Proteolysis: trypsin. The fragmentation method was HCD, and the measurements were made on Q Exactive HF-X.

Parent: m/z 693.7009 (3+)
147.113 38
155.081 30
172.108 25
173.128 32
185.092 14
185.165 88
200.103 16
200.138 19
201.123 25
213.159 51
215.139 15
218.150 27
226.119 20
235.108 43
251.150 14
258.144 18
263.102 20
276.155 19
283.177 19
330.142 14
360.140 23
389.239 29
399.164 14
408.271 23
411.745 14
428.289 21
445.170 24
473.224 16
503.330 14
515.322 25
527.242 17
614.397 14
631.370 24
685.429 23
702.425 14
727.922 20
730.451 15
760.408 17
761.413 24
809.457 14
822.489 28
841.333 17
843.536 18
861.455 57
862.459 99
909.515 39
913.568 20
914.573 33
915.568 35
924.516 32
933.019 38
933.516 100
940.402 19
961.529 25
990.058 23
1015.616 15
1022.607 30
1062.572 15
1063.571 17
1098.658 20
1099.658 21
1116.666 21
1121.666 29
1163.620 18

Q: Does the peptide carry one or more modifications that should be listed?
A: No.

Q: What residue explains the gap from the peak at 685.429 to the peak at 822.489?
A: For a gap of 137.060, the match is histidine (H), with residue mass 137.059.

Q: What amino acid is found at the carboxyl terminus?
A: Lysine, i.e. K.

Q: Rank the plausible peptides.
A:
1) QAFDYAYVVLSHAVSPIAK (99%)

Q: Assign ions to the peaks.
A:
y1	147.11
a2	172.11
b2	200.10
y2-H2O	200.14
y2-NH3	201.12
y2	218.15
internal AVS	258.14
b3-NH3	330.14
y8(2+)	411.75
y4	428.29
b4-NH3	445.17
y5	515.32
y6	614.40
y7	685.43
y14(2+)	727.92
y15(2+)	809.46
y8	822.49
y9	909.52
y10	1022.61
y11	1121.67
Likely interfering peptide: VLFVRNLATTVTEEILEK, 3+, precursor 692.40. Ions: b2 213.16, y2 276.16, y3 389.24, y5 631.37, y6 760.41, y7 861.46, b8 913.57